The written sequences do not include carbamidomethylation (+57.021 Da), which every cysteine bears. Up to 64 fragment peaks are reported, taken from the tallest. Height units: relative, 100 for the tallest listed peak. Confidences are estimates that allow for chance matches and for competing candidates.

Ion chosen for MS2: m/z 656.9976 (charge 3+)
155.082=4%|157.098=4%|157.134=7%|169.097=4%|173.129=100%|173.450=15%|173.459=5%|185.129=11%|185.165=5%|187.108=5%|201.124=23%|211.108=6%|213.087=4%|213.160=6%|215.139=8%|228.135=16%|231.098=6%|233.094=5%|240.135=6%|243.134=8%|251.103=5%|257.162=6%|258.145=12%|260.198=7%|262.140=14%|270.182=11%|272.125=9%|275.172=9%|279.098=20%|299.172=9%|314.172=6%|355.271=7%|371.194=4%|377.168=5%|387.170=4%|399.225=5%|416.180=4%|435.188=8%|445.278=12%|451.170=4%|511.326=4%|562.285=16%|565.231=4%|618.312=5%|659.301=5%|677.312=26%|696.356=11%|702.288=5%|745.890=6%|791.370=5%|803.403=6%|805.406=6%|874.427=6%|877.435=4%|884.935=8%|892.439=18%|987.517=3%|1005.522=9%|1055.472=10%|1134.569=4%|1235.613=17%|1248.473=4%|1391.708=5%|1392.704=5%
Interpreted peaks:
* 262.140 = y2
* 377.168 = y3
* 562.285 = y5
* 677.312 = y6
* 805.406 = y7
* 892.439 = y8
* 1005.522 = y9
* 1134.569 = y10
* 1235.613 = y11
* 618.312 = y11²⁺
* 1391.708 = y13
* 696.356 = y13²⁺
* 745.890 = y14²⁺
* 803.403 = y15²⁺
* 884.935 = y16²⁺
* 201.124 = b2
* 659.301 = y6-H2O
* 874.427 = y8-H2O
* 987.517 = y9-H2O
* 173.129 = a2
* 157.098 = VG internal
* 213.087 = TE-H2O internal
* 215.139 = EI-CO internal
* 231.098 = TE internal
* 240.135 = GVT-H2O internal
* 243.134 = EI internal
* 251.103 = YD-CO internal
* 258.145 = GVT internal
* 272.125 = DVG internal
* 279.098 = YD internal
* 371.194 = DVGV internal
* 416.180 = N[Deamidated]GKD internal
* 435.188 = YDVG internal
* 1392.704 = y13 M+1
First choice: SIYDVGVTEISKN[Deamidated]GKDDK
ID confidence: 99%
Modifications: deamidation on N13 | Formula: C84H137N21O33 | Monoisotopic mass: 1967.9688 Da | Precursor mass error: +1.1 ppm | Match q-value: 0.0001 | Residues whose order the peaks leave open: S1-I2, G6-V7, G14-K15, D17-K18

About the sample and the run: Sample from Fusobacterium nucleatum subsp. nucleatum ATCC 23726. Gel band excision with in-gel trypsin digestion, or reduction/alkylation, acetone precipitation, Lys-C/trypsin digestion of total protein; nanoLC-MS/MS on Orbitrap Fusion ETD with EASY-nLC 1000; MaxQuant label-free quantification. Recorded for this sample: strain: ATCC 23726; material: cells; genome: NZ_CP028109.1. Proteins were subjected to digestion with trypsin. Instrument used: Orbitrap Fusion. Fragmentation used: HCD.